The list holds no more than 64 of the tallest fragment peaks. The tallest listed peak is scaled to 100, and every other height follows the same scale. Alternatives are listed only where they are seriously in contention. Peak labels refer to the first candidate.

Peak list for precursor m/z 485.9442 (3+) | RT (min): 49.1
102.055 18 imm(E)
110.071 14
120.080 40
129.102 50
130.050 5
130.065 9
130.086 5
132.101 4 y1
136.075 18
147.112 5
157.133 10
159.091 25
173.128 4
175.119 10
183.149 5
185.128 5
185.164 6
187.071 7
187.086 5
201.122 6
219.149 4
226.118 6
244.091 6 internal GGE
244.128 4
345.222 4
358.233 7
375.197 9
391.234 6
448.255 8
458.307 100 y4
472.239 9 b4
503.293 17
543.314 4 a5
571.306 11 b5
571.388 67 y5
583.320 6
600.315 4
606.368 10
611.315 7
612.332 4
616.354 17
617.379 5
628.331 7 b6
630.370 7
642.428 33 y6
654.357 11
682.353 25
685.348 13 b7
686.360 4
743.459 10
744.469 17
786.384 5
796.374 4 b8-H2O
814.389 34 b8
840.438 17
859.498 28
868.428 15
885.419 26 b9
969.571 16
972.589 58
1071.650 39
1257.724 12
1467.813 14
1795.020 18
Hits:
* KVDEVGGEALGRLL (0.98)
Modified residues: none
Formula: C63H110N18O21
Mass error: +1.0 ppm
Explained intensity: 34%
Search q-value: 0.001
Order not shown by the fragments: K1-E4, G11-L13

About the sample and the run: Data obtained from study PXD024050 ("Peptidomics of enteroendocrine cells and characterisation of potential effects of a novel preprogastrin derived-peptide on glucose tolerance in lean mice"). The sample under study is from Mus musculus. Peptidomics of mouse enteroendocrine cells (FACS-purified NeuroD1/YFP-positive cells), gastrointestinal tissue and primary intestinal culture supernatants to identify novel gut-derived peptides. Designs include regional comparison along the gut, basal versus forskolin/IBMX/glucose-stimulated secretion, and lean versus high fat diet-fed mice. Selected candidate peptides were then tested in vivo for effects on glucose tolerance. Digestion protocol: none (no protease). MS instrument: Q Exactive.